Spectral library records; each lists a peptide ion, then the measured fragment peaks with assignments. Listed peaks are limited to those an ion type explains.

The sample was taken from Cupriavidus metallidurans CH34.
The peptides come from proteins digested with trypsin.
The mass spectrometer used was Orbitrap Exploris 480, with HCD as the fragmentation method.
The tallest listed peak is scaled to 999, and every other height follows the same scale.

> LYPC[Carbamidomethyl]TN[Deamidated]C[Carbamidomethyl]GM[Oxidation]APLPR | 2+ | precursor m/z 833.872
175.119:293 y1
249.160:471 a2
255.146:195 y2-NH3
272.171:999 y2
359.138:224 int. PC[Carbamidomethyl]T
482.309:464 y4
553.347:295 y5
695.799:624 y12^2
757.399:174 y7
853.438:258 y8-CH4SO
917.435:232 y8
968.464:342 y9-CH4SO
1032.456:352 y9
1069.512:344 y10-CH4SO
1133.507:493 y10
1293.541:227 y11
1326.601:266 y12-CH4SO
1390.601:278 y12
Reliability: 0.99